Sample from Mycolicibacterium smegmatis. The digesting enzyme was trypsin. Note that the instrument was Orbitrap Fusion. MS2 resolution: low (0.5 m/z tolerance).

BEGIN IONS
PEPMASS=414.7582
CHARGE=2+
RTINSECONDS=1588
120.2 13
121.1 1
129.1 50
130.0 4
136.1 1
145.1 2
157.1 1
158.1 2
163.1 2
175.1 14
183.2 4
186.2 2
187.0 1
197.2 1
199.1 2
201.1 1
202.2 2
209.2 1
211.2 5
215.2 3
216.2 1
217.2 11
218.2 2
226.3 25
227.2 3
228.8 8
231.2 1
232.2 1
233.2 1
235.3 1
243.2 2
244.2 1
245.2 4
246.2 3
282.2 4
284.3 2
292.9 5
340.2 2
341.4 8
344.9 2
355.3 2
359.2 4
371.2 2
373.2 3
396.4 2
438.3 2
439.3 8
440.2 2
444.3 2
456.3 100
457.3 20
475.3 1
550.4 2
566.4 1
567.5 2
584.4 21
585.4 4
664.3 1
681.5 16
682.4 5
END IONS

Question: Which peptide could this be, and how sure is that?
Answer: FPKPLAR (0.99)

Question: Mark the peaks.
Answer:
- y1-NH3, 158.1
- y1, 175.1
- a2, 217.2
- y4^2+, 228.8
- b2, 245.2
- y3, 359.2
- b3, 373.2
- y4-H2O, 438.3
- y4-NH3, 439.3
- y4-NH3 iso1, 440.2
- y4, 456.3
- y4 iso1, 457.3
- y5, 584.4
- y5 iso1, 585.4
- y6, 681.5
- y6 iso1, 682.4

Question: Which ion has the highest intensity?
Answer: The peak at m/z 456.3 is the ion y4, which here means the last 4 residues (PLAR), charge 1+.

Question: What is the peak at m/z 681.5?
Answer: Identity of m/z 681.5: y6 - the last 6 residues (PKPLAR), charge 1+.